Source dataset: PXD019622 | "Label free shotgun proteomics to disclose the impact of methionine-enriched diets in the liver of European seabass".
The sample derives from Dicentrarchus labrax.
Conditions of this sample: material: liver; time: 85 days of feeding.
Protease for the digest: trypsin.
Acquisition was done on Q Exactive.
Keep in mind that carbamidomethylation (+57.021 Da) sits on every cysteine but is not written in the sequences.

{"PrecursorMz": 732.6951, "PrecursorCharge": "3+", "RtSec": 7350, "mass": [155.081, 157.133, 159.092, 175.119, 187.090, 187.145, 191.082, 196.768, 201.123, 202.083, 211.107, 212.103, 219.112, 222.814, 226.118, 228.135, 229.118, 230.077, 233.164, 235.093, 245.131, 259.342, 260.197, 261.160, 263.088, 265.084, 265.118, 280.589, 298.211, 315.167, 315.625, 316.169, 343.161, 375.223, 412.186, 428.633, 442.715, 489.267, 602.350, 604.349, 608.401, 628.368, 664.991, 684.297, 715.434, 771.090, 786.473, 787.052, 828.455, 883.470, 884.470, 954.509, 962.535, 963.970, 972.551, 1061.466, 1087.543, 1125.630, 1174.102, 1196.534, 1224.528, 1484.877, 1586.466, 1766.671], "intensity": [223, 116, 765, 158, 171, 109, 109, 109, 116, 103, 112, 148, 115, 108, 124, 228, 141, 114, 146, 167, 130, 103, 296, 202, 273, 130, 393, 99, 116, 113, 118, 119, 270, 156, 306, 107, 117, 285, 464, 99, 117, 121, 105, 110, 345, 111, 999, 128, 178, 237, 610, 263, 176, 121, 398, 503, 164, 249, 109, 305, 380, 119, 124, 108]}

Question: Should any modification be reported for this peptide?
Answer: No, there is none to report.

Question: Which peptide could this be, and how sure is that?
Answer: GPAAERDYSNYWAIINDLK (confidence 0.99)

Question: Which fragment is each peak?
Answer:
mz,ion
155.08,b2
159.09,imm W
226.12,b3
260.20,y2
298.21,int. AII
343.16,int. IND
375.22,y3
489.27,y4
602.35,y5
715.43,y6
786.47,y7
972.55,y8
1061.47,b10
1196.53,a11
1224.53,b11

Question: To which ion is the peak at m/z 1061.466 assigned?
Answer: m/z 1061.466 is due to b10, that is, the first 10 residues (GPAAERDYSN), charge 1+.